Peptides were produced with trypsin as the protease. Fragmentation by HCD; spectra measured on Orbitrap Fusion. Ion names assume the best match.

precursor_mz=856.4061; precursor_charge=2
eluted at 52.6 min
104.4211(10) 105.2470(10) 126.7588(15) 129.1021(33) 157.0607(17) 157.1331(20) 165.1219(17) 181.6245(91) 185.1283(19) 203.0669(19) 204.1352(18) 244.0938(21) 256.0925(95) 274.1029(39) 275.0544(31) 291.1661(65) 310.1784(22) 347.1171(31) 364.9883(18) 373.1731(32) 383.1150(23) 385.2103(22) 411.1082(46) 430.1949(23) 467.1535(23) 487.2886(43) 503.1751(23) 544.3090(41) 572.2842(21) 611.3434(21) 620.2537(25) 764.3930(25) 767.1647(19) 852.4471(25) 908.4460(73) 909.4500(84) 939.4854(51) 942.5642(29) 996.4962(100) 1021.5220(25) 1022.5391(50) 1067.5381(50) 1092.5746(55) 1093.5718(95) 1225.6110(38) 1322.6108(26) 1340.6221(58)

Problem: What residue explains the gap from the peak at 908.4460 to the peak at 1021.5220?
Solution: Observed difference: 113.0760. Matching residue: leucine or isoleucine (L/I). Residue mass: 113.0841.

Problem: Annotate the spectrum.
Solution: 204.1352 -> y2 +GK, 291.1661 -> y3 +S, 487.2886 -> y5 +PV, 544.3090 -> y6 +G, 764.3930 -> y8 +GY, 908.4460 -> y10 +GS, 1021.5220 -> y11 +L, 1092.5746 -> y12 +A, 620.2537 -> b7, 129.1021 -> y1-H2O, 157.0607 -> b2-H2O, 244.0938 -> b3-H2O, 503.1751 -> b6-H2O, 909.4500 -> y10 isotope

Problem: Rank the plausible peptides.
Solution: SSSSGDVALGSGYGPVSGK
Probability correct: 99%

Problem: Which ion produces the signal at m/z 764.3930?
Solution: mz=764.3930; ion=y8; description=the last 8 residues (GYGPVSGK), charge 1+

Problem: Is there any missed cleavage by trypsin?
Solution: No site was missed.

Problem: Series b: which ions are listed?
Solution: b7.

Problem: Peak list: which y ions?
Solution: y2, y3, y5, y6, y8, y10, y11 and y12.